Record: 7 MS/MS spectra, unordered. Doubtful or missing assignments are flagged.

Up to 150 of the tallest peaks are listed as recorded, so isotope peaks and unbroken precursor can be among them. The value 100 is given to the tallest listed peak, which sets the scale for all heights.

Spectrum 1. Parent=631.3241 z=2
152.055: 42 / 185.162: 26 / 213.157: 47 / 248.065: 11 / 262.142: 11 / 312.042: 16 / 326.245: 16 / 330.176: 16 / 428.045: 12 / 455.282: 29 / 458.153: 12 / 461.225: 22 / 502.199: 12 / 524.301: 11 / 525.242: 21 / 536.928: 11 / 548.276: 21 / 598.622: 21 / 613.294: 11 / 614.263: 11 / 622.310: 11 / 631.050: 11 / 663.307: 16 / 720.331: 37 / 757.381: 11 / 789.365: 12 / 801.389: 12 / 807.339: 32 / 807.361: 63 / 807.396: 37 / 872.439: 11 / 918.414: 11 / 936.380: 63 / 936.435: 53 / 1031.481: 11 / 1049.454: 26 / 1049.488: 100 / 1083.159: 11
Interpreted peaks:
548.276,y5+
663.307,y6+
720.331,y7+
807.361,y8+
1049.488,y10+
525.242,y10++
213.157,b2+
326.245,b3+
455.282,b4+
801.389,b8+
872.439,b9+
789.365,y8-H2O+
1031.481,y10-H2O+
524.301,b5-H2O+
185.162,a2+
622.310,precursor-H2O++
Peptide candidates:
  LVIESGDSAQSR, 0.99

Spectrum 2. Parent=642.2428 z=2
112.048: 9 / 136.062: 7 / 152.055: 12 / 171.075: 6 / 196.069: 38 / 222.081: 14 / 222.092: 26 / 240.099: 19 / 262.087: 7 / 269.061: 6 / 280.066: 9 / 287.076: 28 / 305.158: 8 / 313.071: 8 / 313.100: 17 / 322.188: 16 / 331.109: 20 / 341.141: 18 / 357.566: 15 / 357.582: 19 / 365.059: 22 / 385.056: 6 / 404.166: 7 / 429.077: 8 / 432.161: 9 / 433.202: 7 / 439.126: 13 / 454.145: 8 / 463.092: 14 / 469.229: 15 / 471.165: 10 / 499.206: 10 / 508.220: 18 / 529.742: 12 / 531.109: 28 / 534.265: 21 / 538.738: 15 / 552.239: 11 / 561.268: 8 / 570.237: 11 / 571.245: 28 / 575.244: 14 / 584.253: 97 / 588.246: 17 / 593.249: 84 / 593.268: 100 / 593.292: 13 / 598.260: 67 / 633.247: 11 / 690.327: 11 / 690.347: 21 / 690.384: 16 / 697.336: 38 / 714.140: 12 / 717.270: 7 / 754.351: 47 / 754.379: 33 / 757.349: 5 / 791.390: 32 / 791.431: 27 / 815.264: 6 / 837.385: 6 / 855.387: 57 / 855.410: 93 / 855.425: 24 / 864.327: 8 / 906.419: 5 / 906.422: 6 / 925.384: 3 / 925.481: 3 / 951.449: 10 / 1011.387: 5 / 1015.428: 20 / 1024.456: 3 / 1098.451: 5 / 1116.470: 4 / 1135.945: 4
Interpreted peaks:
322.188,y2+
469.229,y3+
598.260,y4+
697.336,y5+
754.351,y6+
855.410,y7+
1015.428,y8+
508.220,y8++
1116.470,y9+
429.077,b3+
815.264,b7+
305.158,y2-NH3+
534.265,y4-CH4SO+
837.385,y7-H2O+
499.206,y8-H2O++
1098.451,y9-H2O+
171.075,b2-H3PO4+
331.109,b3-H3PO4+
432.161,b4-H3PO4+
588.246,b6-H3PO4+
864.327,b8-H3PO4+
1011.387,b9-H3PO4+
593.249,precursor-H3PO4++
633.247,precursor-H2O++
Peptide candidates:
  S[+79.9663]TC[+57.0215]TGVEM[+15.9949]FR, 0.80
  ST[+79.9663]C[+57.0215]TGVEM[+15.9949]FR, 0.20

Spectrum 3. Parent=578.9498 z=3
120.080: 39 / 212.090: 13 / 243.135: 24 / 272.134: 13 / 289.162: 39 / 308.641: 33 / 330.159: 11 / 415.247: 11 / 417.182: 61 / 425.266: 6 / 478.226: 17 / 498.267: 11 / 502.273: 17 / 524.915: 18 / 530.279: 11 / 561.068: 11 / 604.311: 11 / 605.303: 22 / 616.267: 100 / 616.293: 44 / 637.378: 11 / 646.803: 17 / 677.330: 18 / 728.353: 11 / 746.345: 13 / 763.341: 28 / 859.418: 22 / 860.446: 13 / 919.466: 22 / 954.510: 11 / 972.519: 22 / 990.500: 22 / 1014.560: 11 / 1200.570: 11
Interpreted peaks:
289.162,y2+
616.267,y5+
308.641,y5++
763.341,y6+
646.803,y11++
243.135,b2+
859.418,b8+
972.519,b9+
272.134,y2-NH3+
954.510,b9-H2O+
417.182,int. PGFD
677.330,int. PGFDIF
120.080,imm(F)
Peptide candidates:
  LESIPGFDIFPDDNR, 0.90

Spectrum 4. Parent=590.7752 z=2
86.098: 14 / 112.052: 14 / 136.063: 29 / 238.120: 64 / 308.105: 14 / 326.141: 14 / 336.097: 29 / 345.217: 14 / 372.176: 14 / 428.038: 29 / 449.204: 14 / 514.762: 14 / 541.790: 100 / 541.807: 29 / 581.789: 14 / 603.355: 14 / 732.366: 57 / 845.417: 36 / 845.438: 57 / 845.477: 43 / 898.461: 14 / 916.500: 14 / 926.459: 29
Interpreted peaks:
732.366,y5+
845.438,y6+
916.500,y7+
336.097,b3+
898.461,y7-H2O+
238.120,b3-H3PO4+
308.105,a3+
541.790,precursor-H3PO4++
372.176,int. IEE
86.098,imm(L/I)
Peptide candidates:
  S[+79.9663]PAIEEWLR, 0.90

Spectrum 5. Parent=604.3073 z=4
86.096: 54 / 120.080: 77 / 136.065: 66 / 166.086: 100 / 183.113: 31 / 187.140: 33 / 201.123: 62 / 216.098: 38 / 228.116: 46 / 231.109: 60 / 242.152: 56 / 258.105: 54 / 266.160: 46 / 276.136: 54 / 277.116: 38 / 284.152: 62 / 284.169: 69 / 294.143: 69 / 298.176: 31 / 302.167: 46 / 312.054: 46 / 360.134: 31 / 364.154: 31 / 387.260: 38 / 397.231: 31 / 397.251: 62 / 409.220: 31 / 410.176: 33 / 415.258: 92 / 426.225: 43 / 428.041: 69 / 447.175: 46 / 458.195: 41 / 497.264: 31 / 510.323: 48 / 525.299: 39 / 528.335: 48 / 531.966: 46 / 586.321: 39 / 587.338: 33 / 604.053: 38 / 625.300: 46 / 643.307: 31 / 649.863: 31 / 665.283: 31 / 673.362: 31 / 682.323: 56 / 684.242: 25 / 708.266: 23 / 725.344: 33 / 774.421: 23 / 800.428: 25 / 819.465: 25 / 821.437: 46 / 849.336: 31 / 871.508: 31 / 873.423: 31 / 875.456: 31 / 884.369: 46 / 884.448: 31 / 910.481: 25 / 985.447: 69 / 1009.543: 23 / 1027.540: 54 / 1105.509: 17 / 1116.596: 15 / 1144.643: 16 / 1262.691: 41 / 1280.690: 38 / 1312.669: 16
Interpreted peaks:
166.086,y1+
294.143,y2+
884.369,y8+
201.123,b2+
302.167,b3+
415.258,b4+
528.335,b5+
1144.643,b12+
276.136,y2-H2O+
277.116,y2-NH3+
364.154,y3-NH3+
183.113,b2-H2O+
397.251,b4-H2O+
510.323,b5-H2O+
1027.540,b11-H2O+
387.260,a4+
216.098,int. GGT
86.096,imm(L/I)
120.080,imm(F)
Peptide candidates:
  VTTIIQGGTSSVTALTGSTEESQF, 0.90

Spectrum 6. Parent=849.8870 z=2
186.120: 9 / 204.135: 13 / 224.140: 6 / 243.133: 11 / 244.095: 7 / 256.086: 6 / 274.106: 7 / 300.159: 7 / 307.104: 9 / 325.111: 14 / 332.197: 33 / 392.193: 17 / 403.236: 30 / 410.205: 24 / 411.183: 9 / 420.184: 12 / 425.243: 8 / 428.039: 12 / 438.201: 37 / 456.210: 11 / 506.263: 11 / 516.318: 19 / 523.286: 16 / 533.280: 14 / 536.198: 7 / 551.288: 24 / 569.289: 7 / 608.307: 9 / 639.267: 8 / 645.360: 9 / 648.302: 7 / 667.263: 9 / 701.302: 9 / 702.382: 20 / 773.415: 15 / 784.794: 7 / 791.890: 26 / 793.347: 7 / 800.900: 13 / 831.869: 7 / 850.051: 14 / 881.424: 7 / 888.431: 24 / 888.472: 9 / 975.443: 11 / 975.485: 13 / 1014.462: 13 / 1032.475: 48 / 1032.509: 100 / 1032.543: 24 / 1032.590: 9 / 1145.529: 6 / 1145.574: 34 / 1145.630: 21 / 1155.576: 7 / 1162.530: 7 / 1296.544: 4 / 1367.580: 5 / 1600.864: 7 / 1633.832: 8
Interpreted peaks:
204.135,y2+
332.197,y4+
403.236,y5+
516.318,y6+
645.360,y7+
702.382,y8+
773.415,y9+
888.431,y10+
975.485,y11+
1032.509,y12+
1145.574,y13+
274.106,b3+
667.263,b6+
1296.544,b13+
1367.580,b14+
456.210,b5-H3PO4+
569.289,b6-H3PO4+
800.900,precursor-H3PO4++
243.133,int. EL
244.095,int. DAG
300.159,int. GEL
Peptide candidates:
  EGSS[+79.9663]LLGSDAGELAGAGK, 0.90
  EGS[+79.9663]SLLGSDAGELAGAGK, 0.05

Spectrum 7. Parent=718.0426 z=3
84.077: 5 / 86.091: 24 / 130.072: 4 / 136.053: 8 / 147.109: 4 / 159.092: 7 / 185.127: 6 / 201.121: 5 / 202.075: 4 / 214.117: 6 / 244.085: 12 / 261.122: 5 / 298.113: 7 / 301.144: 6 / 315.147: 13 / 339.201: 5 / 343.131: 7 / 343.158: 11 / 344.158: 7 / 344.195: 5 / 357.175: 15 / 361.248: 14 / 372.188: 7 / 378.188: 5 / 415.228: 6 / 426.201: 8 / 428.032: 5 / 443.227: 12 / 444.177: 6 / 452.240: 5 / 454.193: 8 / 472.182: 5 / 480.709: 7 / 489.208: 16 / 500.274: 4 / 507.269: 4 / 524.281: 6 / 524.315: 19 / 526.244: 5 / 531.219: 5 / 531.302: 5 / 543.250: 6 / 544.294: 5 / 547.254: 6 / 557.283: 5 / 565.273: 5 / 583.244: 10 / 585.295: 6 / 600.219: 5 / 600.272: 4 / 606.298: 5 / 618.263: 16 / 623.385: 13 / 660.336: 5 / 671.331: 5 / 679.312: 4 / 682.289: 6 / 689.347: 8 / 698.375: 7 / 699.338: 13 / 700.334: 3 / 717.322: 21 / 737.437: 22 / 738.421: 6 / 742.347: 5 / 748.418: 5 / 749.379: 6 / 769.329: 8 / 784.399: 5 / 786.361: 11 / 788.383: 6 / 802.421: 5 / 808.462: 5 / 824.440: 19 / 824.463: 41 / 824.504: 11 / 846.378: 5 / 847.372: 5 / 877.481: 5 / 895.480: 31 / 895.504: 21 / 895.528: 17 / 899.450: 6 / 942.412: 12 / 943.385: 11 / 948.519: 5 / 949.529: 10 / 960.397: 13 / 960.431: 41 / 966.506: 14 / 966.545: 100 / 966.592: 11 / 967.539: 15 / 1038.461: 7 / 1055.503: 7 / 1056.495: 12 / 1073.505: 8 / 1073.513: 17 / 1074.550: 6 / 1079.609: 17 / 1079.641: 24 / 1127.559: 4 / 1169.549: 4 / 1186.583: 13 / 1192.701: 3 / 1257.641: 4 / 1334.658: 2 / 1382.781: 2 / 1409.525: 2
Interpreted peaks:
361.248,y3+
524.315,y4+
623.385,y5+
737.437,y6+
824.463,y7+
895.480,y8+
966.506,y9+
1079.609,y10+
1192.701,y11+
489.208,b4+
618.263,b5+
960.397,b8+
1073.505,b9+
1186.583,b10+
1257.641,b11+
877.481,y8-H2O+
948.519,y9-H2O+
531.302,y10-H2O++
472.182,b4-NH3+
942.412,b8-H2O+
943.385,b8-NH3+
1055.503,b9-H2O+
1169.549,b10-NH3+
344.158,int. AASN
159.092,imm(W)
Peptide candidates:
  SSWQEVNELIAASNVYTIK, 0.99

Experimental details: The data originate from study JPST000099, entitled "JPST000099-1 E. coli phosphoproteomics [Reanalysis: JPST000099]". The sample originates from Escherichia coli. Proteins were cut into peptides with trypsin. Instrument | TripleTOF 5600.